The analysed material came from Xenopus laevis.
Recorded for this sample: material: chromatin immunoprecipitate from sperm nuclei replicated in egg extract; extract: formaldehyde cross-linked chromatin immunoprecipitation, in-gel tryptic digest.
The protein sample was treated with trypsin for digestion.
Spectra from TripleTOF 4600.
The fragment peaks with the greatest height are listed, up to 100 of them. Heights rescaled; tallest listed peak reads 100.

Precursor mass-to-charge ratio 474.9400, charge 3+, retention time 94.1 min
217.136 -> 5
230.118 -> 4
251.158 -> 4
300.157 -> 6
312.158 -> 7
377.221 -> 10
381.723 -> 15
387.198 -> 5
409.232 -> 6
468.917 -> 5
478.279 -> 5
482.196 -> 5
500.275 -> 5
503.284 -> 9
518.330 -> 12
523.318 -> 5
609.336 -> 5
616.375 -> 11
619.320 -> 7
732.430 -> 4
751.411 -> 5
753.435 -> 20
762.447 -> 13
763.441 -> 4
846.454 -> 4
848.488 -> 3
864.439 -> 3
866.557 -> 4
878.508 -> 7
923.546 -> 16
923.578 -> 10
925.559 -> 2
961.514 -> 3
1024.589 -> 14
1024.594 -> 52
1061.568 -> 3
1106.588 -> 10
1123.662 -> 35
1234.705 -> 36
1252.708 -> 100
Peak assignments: 300.157: b3 | 377.221: y6^2 | 500.275: b5 | 503.284: y4 | 616.375: y5 | 753.435: y6 | 923.546: y8 | 1024.589: y9 | 1123.662: y10 | 1234.705: y11-H2O | 1252.708: y11
Top hit: GIEVTGIHLNLEK (0.99)
PTMs: none | Precursor error: +7.3 ppm | Cleavages seen: 7 of 12 | Measured neutral mass: 1421.798 Da